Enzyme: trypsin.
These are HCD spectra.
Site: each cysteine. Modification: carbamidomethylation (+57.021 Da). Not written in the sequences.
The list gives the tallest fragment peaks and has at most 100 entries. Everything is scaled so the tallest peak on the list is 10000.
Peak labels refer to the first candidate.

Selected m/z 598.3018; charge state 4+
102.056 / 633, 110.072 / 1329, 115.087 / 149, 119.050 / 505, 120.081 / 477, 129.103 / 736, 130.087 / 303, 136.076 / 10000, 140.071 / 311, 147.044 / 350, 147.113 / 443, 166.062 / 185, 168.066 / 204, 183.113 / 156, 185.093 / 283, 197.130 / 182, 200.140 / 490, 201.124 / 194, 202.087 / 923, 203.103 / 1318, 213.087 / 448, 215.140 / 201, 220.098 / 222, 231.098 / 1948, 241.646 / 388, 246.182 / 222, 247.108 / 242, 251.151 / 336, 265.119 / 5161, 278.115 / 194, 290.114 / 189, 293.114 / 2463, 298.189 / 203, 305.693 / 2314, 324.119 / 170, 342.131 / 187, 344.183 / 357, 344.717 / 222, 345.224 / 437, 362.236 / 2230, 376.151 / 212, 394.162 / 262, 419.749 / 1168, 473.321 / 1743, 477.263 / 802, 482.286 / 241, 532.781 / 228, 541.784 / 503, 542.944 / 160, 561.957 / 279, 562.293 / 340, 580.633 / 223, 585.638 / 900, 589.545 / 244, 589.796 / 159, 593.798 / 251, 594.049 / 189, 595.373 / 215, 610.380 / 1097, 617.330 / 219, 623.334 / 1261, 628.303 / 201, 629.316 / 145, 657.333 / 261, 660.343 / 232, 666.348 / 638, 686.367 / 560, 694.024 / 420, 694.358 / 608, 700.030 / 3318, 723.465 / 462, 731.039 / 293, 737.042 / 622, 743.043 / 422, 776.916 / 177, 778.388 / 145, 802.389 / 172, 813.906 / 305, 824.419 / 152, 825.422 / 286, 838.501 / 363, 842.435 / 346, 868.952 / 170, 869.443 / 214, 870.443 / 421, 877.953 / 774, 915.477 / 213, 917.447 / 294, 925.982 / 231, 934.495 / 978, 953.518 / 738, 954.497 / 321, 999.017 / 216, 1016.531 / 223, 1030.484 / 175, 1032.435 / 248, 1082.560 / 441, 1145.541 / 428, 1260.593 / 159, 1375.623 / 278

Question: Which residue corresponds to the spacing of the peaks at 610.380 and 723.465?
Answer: Here the gap is 113.085, a match for leucine or isoleucine (L/I) with its residue mass of 113.084.

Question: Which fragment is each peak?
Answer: 147.113: y1 +K; 473.321: y4 +GLR; 610.380: y5 +H; 305.693: y5²⁺; 723.465: y6 +I; 362.236: y6²⁺; 419.749: y7²⁺ +D; 953.518: y8 +N(deam); 477.263: y8²⁺; 1082.560: y9 +E; 541.784: y9²⁺; 776.916: y13²⁺; 842.435: y14²⁺ +M; 561.957: y14³⁺; 877.953: y15²⁺ +A; 585.638: y15³⁺; 934.495: y16²⁺ +L; 623.334: y16³⁺; 999.017: y17²⁺ +E; 666.348: y17³⁺; 700.030: y18³⁺ +T; 743.043: y19³⁺ +E; 293.114: b2 +YE; 394.162: b3 +T; 129.103: y1-H2O; 130.087: y1-NH3; 200.140: y3-NH3²⁺; 532.781: y9-H2O²⁺; 868.952: y15-H2O²⁺; 869.443: y15-NH3²⁺; 925.982: y16-NH3²⁺; 376.151: b3-H2O; 265.119: a2; 593.798: parent-H2O⁴⁺; 594.049: parent-NH3⁴⁺; 203.103: int(ET-CO); 213.087: int(ET-H2O); 231.098: int(ET); 251.151: int(IH); 344.183: int(TEL); 102.056: E immonium; 110.072: H immonium; 136.076: Y immonium; 562.293: y14³⁺ 13C

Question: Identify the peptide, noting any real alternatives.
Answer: YETELAMRQSVEN(deam)DIHGLRK, near certain

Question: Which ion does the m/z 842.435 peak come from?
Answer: m/z 842.435 represents y14²⁺, namely the last 14 residues (MRQSVENDIHGLRK), charge 2+.